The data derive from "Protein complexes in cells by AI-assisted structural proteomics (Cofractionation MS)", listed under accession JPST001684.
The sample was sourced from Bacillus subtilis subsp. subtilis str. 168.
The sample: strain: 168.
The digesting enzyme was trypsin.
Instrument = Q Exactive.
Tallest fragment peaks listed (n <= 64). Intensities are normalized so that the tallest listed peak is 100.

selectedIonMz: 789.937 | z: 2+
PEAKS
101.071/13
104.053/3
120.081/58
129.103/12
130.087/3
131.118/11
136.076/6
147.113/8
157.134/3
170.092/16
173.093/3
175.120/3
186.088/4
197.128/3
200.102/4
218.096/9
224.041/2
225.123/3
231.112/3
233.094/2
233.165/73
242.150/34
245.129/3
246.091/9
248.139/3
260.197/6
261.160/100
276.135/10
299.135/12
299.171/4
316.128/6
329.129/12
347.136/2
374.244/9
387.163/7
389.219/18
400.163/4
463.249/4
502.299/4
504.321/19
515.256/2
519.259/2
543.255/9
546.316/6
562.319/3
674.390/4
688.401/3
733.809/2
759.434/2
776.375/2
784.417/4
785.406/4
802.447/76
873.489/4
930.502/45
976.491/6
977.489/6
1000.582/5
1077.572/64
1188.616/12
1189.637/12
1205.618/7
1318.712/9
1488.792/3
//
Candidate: IFQLESAGMRSVLK [0.40]
Fragment matches: 147.113 is y1 +K | 260.197 is y2 +L | 1077.572 is y10 | 1318.712 is y12 +QL | 261.160 is b2 +IF | 389.219 is b3 +Q | 502.299 is b4 +L | 129.103 is y1-H2O | 130.087 is y1-NH3 | 233.165 is a2 | 242.150 is int(QL) | 248.139 is int(FQ-CO) | 276.135 is int(FQ) | 347.136 is int(SAGM) | 101.071 is imm Q | 104.053 is imm M | 120.081 is imm F